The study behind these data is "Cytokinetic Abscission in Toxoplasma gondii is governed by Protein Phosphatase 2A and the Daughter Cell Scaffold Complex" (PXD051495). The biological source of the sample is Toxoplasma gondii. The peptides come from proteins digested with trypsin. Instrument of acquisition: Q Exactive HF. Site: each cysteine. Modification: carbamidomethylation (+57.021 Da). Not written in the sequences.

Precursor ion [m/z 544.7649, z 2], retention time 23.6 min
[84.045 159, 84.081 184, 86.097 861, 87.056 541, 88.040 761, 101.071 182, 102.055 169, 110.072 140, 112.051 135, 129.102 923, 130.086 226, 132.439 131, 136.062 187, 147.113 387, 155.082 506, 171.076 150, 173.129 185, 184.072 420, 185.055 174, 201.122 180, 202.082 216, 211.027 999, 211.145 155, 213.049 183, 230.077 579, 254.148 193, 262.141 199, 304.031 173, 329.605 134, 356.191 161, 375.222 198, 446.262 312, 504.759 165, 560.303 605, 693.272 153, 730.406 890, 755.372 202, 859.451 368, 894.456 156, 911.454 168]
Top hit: NDEGINALDK [confident, 99%]
Theoretical neutral mass: 1087.5146 Da
Error: +0.6 ppm
Bond coverage: 7 of 9
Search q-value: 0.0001
Measured neutral mass: 1087.515 Da
Order taken from the database: N1-D2, G4-I5
Marked peaks: 84.045 is Imm-E-H2O | 84.081 is Imm-K-NH3 | 86.097 is Imm-L/I | 87.056 is a1 | 88.040 is Imm-D | 102.055 is Imm-E | 129.102 is y1-H2O | 130.086 is y1-NH3 | 147.113 is y1 | 202.082 is a2 | 213.049 is b2-NH3 | 230.077 is b2 | 262.141 is y2 | 356.191 is GINA internal | 375.222 is y3 | 446.262 is y4 | 560.303 is y5 | 730.406 is y7 | 859.451 is y8